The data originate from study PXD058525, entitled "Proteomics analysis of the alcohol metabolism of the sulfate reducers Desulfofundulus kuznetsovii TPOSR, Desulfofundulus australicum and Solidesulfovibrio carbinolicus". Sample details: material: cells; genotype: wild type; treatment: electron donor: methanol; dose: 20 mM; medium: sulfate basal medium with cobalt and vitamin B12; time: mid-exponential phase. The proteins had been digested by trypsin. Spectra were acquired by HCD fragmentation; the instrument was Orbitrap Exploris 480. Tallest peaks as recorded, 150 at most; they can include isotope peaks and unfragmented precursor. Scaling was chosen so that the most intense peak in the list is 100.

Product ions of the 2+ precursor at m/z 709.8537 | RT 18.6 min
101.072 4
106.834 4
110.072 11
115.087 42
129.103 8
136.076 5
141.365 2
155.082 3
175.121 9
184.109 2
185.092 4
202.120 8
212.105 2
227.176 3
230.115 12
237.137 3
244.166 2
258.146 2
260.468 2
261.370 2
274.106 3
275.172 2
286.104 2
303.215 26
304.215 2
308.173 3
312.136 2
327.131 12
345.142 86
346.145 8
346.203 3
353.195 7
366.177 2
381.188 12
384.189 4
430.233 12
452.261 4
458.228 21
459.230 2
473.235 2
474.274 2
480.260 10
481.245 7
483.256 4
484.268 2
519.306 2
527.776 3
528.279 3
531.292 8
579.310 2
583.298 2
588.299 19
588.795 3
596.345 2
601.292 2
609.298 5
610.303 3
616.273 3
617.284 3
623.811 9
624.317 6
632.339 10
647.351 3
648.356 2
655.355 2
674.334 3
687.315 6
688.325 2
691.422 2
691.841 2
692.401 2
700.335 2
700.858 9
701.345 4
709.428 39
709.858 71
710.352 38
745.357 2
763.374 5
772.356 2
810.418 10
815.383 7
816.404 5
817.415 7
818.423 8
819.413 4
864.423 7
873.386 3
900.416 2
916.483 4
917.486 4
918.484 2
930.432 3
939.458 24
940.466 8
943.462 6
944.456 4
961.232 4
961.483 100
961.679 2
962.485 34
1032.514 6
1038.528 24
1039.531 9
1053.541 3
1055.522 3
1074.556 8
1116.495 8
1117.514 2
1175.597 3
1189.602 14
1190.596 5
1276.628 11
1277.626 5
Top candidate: ATAHVEYQTDKR 90%
Chemical formula: C60H95N19O21
Mass error: -1.5 ppm
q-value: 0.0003
Neutral mass: 1417.693 Da
Residues the ladder does not order: T9-D10
Annotation: [(175.121, "y1"), (303.215, "y2"), (647.351, "y5"), (810.418, "y6"), (939.458, "y7"), (1038.528, "y8"), (1175.597, "y9"), (588.299, "y9^2+"), (623.811, "y10^2+"), (674.334, "y11^2+"), (381.188, "b4"), (480.260, "b5"), (609.298, "b6"), (772.356, "b7"), (900.416, "b8"), (1116.495, "b10"), (155.082, "b2-H2O"), (353.195, "a4"), (452.261, "a5"), (700.858, "prec-H2O^2+"), (701.345, "prec-NH3^2+"), (709.858, "prec^2+"), (308.173, "int(AHV)"), (327.131, "int(QTD-H2O)"), (345.142, "int(QTD)"), (366.177, "int(HVE)"), (473.235, "int(QTDK)"), (101.072, "imm Q"), (110.072, "imm H"), (136.076, "imm Y"), (304.215, "y2 isotope"), (346.145, "int(QTD) isotope"), (588.795, "y9^2+ isotope"), (610.303, "b6 isotope"), (624.317, "y10^2+ isotope"), (648.356, "y5 isotope"), (940.466, "y7 isotope"), (1039.531, "y8 isotope")]